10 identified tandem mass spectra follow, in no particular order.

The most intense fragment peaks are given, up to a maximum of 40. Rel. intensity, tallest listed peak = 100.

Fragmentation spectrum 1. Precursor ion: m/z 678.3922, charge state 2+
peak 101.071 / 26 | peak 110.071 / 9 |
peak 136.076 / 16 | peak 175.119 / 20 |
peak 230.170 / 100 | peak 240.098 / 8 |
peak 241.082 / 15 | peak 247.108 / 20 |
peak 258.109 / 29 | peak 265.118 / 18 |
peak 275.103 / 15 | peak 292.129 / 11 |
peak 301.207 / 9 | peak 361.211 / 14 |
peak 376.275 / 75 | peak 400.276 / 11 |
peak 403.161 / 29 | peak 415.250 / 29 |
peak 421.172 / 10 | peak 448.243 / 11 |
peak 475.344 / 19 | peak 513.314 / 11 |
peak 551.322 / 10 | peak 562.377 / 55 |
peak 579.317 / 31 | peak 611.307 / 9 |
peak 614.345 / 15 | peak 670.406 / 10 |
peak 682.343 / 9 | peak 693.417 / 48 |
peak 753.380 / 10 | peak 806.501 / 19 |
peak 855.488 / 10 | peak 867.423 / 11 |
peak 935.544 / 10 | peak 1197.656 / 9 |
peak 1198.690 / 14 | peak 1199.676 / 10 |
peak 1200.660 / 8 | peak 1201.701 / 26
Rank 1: [TMT6plex]-MSYAANLK[TMT6plex]
ID confidence: firm
Monoisotopic mass: 1354.7685 Da; Share of listed intensity explained: 31%; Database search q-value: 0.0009; Neutral mass: 1354.770 Da
Interpreted peaks:
136.08,immonium Y
230.17,tag ion
361.21,b(1)
376.28,y(1)
448.24,b(2)
611.31,b(3)
682.34,b(4)
753.38,b(5)
867.42,b(6)

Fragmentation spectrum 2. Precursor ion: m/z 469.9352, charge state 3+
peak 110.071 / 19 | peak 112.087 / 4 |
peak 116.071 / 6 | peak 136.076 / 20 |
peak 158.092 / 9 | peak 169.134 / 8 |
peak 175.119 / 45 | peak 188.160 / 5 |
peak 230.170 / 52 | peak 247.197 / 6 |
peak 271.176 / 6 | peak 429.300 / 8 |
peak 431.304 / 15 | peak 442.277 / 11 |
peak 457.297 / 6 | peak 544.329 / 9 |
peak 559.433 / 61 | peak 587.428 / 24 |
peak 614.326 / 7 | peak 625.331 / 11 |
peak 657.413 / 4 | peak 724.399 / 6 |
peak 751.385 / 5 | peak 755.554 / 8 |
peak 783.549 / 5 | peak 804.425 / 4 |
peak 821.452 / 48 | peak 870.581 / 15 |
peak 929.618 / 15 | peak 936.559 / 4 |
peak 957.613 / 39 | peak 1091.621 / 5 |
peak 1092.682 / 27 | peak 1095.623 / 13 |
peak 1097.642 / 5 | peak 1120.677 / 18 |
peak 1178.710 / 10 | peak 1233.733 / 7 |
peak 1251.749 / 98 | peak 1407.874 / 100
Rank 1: [TMT6plex]-NISLHGDGPLR
ID confidence: firm
Monoisotopic mass: 1406.7833 Da; Share of listed intensity explained: 24%; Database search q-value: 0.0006; Neutral mass: 1406.784 Da
Interpreted peaks:
110.07,immonium H
112.09,immonium R-NH3
158.09,y(1)-NH3
175.12,y(1)
230.17,tag ion
271.18,y(2)-NH3
429.30,a(2)
442.28,y(4)
457.30,b(2)
544.33,b(3)
614.33,y(6)
657.41,b(4)
751.39,y(7)

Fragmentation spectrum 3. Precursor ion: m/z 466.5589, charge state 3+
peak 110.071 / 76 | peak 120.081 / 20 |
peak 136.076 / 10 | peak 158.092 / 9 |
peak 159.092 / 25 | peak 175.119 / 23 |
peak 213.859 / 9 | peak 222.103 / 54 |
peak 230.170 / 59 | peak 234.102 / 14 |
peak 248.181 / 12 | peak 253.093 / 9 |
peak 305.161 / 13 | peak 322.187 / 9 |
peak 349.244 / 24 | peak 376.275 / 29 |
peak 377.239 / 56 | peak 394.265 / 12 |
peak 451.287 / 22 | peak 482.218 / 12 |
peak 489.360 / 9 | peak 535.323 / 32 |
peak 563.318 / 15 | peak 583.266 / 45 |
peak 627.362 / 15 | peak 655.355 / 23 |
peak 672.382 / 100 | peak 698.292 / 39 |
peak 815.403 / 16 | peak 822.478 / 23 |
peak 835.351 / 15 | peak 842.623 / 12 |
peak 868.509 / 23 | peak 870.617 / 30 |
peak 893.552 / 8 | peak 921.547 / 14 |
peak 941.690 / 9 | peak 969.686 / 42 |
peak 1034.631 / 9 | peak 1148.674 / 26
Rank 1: [TMT6plex]-FWHDTC[Carbamidomethyl]FR
ID confidence: firm
Monoisotopic mass: 1396.6549 Da; Share of listed intensity explained: 60%; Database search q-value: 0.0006; Neutral mass: 1396.655 Da
Interpreted peaks:
110.07,immonium H
120.08,immonium F
158.09,y(1)-NH3
159.09,immonium W
175.12,y(1)
230.17,tag ion
253.09,internal HD
305.16,y(2)-NH3
322.19,y(2)
349.24,a(1)
377.24,b(1)
482.22,y(3)
535.32,a(2)
563.32,b(2)
583.27,y(4)
672.38,a(3)
698.29,y(5)
815.40,b(4)
835.35,y(6)

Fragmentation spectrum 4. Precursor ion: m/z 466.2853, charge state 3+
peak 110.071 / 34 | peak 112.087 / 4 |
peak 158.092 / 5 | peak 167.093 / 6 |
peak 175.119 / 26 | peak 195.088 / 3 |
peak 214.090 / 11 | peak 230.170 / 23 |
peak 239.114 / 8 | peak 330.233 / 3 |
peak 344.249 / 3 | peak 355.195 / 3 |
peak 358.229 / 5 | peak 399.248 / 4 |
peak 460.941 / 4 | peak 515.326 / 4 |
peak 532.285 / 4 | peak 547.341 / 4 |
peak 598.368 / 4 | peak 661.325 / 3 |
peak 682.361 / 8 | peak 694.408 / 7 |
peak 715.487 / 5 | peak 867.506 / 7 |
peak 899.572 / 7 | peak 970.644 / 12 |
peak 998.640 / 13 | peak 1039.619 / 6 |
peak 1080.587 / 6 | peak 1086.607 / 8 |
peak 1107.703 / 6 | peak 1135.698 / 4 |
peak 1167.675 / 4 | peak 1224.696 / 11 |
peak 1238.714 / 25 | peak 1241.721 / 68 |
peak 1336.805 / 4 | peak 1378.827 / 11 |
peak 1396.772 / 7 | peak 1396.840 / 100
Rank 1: [TMT6plex]-QK[TMT6plex]PSVHSR
ID confidence: firm
Monoisotopic mass: 1395.8352 Da; Share of listed intensity explained: 54%; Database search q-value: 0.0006; Neutral mass: 1395.834 Da
Interpreted peaks:
110.07,immonium H
112.09,immonium R-NH3
158.09,y(1)-NH3
175.12,y(1)
230.17,tag ion
330.23,a(1)
358.23,b(1)
682.36,y(6)
715.49,b(2)
899.57,b(4)
970.64,a(5)
998.64,b(5)
1039.62,y(7)
1107.70,a(6)
1135.70,b(6)
1396.84,precursor

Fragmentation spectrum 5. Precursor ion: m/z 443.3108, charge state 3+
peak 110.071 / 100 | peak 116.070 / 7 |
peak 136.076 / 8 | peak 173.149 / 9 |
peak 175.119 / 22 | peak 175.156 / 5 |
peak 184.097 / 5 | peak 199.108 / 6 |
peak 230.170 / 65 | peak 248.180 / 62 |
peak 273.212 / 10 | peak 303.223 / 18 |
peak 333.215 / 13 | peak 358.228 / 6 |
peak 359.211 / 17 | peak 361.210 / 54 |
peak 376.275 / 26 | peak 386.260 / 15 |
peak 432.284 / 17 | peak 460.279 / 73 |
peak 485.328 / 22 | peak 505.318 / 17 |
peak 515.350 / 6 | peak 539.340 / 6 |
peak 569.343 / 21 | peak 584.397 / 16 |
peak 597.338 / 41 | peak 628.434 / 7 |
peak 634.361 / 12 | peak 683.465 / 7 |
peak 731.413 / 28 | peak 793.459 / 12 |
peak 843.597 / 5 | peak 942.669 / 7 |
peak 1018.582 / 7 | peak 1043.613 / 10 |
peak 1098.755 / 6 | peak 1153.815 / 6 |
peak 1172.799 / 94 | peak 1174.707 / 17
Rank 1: [TMT6plex]-GVVVVIK[TMT6plex]R
ID confidence: good
Monoisotopic mass: 1326.9117 Da; Share of listed intensity explained: 20%; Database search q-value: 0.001; Neutral mass: 1326.911 Da
Interpreted peaks:
175.12,y(1)
230.17,tag ion
386.26,b(2)
485.33,b(3)
515.35,y(2)-NH3
584.40,b(4)
628.43,y(3)-NH3
683.47,b(5)
843.60,y(5)
942.67,y(6)
1153.82,b(7)

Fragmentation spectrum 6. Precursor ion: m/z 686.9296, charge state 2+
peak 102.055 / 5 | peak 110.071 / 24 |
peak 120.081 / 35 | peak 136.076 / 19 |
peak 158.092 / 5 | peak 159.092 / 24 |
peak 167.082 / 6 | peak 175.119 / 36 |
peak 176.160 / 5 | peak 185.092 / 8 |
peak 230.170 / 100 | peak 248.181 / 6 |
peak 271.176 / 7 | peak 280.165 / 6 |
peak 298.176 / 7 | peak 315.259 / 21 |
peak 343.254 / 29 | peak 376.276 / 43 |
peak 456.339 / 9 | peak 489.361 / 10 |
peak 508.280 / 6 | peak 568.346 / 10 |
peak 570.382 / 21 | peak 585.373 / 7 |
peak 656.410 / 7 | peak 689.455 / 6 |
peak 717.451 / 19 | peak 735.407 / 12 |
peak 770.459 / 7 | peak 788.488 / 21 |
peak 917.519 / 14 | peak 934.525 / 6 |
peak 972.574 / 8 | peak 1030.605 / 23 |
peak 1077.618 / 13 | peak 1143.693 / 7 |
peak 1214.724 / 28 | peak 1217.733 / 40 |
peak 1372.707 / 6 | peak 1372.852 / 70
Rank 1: [TMT6plex]-IINFAPSLLR
ID confidence: firm
Monoisotopic mass: 1371.8441 Da; Share of listed intensity explained: 63%; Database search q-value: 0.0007; Neutral mass: 1371.845 Da
Interpreted peaks:
120.08,immonium F
158.09,y(1)-NH3
175.12,y(1)
230.17,tag ion
271.18,y(2)-NH3
280.17,internal PSL-H2O
298.18,internal PSL
315.26,a(1)
343.25,b(1)
456.34,b(2)
568.35,y(5)-NH3
570.38,b(3)
585.37,y(5)
656.41,y(6)
689.46,a(4)
717.45,b(4)
788.49,b(5)
917.52,y(8)
972.57,b(7)
1030.61,y(9)
1372.85,precursor

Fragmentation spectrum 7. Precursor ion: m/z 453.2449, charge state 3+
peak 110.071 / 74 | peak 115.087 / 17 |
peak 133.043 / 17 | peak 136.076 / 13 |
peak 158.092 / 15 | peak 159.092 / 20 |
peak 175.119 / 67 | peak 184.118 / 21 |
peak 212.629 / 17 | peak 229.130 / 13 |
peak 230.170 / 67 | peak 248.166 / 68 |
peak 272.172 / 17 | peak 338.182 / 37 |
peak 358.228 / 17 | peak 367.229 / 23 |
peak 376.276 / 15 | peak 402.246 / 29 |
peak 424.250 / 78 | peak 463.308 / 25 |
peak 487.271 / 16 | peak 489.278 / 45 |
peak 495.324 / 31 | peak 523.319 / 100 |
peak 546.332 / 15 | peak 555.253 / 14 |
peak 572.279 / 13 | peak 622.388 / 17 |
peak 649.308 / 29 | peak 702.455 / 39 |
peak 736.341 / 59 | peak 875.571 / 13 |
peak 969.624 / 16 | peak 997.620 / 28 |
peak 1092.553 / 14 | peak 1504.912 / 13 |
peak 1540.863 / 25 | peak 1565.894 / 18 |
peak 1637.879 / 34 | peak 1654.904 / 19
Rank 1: [TMT6plex]-HGVVSC[Carbamidomethyl]SGVAR
ID confidence: firm
Monoisotopic mass: 1356.7135 Da; Share of listed intensity explained: 58%; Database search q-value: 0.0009; Neutral mass: 1356.713 Da
Interpreted peaks:
110.07,immonium H
133.04,immonium C(cam)
158.09,y(1)-NH3
175.12,y(1)
184.12,b(1)++
212.63,b(2)++
229.13,y(2)-NH3
230.17,tag ion
367.23,b(1)
402.25,y(4)
424.25,b(2)
489.28,y(5)
495.32,a(3)
523.32,b(3)
622.39,b(4)
649.31,y(6)
736.34,y(7)

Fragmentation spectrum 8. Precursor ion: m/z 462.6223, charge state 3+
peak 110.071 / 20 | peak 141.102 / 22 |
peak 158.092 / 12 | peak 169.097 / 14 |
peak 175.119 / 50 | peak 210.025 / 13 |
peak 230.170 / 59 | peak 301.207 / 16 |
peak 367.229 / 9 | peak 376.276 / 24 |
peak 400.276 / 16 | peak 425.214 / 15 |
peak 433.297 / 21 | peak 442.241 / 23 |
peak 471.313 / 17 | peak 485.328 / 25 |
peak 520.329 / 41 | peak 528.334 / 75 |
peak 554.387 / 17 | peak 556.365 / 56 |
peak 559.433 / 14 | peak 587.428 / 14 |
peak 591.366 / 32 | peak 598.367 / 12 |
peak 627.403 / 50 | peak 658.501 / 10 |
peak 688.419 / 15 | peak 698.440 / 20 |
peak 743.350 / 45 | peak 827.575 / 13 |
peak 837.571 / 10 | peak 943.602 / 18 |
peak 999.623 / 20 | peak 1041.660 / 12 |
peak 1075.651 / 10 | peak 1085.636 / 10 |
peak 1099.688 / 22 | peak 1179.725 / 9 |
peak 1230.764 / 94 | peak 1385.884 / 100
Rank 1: [TMT6plex]-ALAAAAPASGK[TMT6plex]
ID confidence: firm
Monoisotopic mass: 1384.8444 Da; Share of listed intensity explained: 33%; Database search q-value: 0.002; Neutral mass: 1384.845 Da
Interpreted peaks:
230.17,tag ion
301.21,b(1)
376.28,y(1)
433.30,y(2)
485.33,b(3)
520.33,y(3)
556.37,b(4)
591.37,y(4)
627.40,b(5)
688.42,y(5)
698.44,b(6)

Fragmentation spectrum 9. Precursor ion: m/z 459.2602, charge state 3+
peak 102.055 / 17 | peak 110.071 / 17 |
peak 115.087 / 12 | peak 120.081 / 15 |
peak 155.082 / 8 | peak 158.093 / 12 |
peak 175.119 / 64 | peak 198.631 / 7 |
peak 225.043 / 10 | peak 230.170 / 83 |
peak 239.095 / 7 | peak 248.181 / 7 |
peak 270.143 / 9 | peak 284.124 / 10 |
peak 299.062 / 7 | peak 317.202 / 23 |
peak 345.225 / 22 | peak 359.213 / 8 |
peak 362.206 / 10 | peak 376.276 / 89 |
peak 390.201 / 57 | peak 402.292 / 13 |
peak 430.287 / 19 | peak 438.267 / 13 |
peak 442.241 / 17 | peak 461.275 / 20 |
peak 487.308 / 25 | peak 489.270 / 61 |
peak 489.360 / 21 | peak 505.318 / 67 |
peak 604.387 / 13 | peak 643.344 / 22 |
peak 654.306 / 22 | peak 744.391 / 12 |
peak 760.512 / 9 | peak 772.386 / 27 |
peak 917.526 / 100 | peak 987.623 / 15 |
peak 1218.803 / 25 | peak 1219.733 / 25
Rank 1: [TMT6plex]-C[Carbamidomethyl]VPGEVEK[TMT6plex]
ID confidence: firm
Monoisotopic mass: 1374.7583 Da; Share of listed intensity explained: 50%; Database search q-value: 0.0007; Neutral mass: 1374.759 Da
Interpreted peaks:
102.06,immonium E
230.17,tag ion
284.12,internal PGE
362.21,a(1)
376.28,y(1)
390.20,b(1)
461.28,a(2)
487.31,y(2)-H2O
489.27,b(2)
505.32,y(2)
604.39,y(3)
643.34,b(4)
744.39,a(5)
772.39,b(5)

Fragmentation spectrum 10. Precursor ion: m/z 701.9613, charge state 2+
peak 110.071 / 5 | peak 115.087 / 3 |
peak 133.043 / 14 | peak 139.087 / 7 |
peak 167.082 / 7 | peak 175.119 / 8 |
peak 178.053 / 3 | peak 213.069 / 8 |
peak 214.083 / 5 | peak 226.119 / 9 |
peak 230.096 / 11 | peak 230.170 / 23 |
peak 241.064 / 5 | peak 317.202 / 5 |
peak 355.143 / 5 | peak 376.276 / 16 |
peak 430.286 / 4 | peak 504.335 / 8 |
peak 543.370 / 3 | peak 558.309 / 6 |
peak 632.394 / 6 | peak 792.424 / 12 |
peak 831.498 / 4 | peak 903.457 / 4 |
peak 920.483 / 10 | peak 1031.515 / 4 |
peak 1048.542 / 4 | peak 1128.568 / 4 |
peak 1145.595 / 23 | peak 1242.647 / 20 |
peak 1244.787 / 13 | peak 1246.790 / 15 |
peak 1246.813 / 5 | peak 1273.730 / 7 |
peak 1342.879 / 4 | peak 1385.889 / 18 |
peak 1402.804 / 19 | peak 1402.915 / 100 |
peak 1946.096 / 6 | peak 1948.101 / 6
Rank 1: [TMT6plex]-SLLVQTK[TMT6plex]R
ID confidence: good
Monoisotopic mass: 1401.9073 Da; Share of listed intensity explained: 33%; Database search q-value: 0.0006; Neutral mass: 1401.908 Da
Interpreted peaks:
175.12,y(1)
230.17,tag ion
317.20,b(1)
430.29,b(2)
543.37,b(3)
1402.92,precursor

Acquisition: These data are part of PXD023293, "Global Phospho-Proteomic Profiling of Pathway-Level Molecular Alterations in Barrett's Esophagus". Organism: Homo sapiens. The protease here was trypsin. Source instrument: Q Exactive HF-X. Fragments with a clear isotope pattern were recalculated as singly charged ions.